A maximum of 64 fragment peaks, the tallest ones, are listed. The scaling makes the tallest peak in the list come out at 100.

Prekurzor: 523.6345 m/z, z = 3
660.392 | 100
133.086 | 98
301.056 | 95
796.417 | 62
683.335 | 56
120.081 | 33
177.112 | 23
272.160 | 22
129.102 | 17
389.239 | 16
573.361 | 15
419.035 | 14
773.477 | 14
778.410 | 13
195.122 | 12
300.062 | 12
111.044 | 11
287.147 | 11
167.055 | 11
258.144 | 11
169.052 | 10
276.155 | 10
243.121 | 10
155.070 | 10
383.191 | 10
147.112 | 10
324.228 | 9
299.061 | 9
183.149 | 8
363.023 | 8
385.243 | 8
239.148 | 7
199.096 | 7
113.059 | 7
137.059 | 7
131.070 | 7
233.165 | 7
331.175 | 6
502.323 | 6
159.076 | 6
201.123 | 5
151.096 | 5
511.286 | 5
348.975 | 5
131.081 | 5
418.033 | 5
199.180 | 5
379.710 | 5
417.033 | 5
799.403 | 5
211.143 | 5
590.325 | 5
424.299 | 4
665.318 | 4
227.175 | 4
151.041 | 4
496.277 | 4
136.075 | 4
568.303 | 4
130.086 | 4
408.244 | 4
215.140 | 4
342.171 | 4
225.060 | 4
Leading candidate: N[+0.9840]GKPIGDLISAIIEK
Chance of being right: 98%
Chemical formula: C70H121N17O23; Calculated mass: 1567.8821 Da; Precursor error: -0.3 ppm; Intensity explained: 45%; Protein: Candidate deacetylase Carbohydrate esterase family 14 (Fjoh_2961, A5FFN5); Position in protein: 301-315
What each peak is:
660.392 → y6
796.417 → b8
683.335 → b7
272.160 → int ISA
129.102 → y1-H2O
389.239 → y3
573.361 → y5
773.477 → y7
778.410 → b8-H2O
195.122 → y3 2+
258.144 → y2-H2O
276.155 → y2
383.191 → int PIGD
147.112 → y1
385.243 → int LISA
502.323 → y4
511.286 → b5
665.318 → b7-H2O
496.277 → int PIGDL
568.303 → b6
130.086 → y1-NH3
342.171 → b7 2+

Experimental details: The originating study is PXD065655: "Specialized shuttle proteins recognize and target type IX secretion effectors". The specimen is from Flavobacterium johnsoniae. The sample: strain: CJ1827 (streptomycin-resistant derivative of ATCC 17061); material: cell lysate; medium: Casitone Yeast Extract (CYE); extract: anti-GFP co-immunoprecipitation after DSSO cross-linking. The digesting enzyme was trypsin. Measurements were performed with Q Exactive Plus as the instrument. Fragment peaks have been charge-reduced to 1+ wherever their charge could be determined.